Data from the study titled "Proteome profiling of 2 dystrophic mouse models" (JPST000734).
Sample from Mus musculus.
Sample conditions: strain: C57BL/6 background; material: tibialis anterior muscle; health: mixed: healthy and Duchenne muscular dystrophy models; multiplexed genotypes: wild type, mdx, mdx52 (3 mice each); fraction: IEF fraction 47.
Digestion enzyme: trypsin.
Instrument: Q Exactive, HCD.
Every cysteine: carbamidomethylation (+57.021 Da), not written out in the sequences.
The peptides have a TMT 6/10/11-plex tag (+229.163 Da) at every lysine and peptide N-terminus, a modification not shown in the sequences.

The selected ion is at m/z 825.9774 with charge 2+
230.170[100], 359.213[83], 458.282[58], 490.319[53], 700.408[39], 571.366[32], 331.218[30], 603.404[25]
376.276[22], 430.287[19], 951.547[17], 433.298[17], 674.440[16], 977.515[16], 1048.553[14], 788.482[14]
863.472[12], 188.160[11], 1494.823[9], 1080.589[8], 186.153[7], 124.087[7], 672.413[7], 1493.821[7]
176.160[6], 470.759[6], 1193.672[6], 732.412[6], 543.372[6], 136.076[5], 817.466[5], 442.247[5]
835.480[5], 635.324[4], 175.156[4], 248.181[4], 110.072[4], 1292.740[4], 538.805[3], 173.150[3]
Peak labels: y1 +K (376.276), y2 +G (433.298), y3 +G (490.319), y4 +L (603.404), y5 +A (674.440), y6 +N (788.482), y7 +Y (951.547), y8 +E (1080.589), y9 +L (1193.672), y10 +V (1292.740), b1 +E (359.213), b2 +V (458.282), b3 +L (571.366), b4 +E (700.408), b5 +Y (863.472), b6 +N (977.515), b7 +A (1048.553), a1 (331.218), a2 (430.287), a3 (543.372), a4 (672.413), a5 (835.480), parent-NH3++ (817.466), immonium Y (136.076), intact tag (230.170)
Top hit: EVLEYNALGGK
Confidence in the match: high, 99%
Formula: C69[13C]8H125N15[15N]2O22 | Theoretical neutral mass: 1649.9394 Da | Backbone bonds with an ion: 10 of 10 | Protein match: Farnesyl pyrophosphate synthase (Fdps, Q920E5) | Residues: 47-57 | Measured neutral mass: 1649.940 Da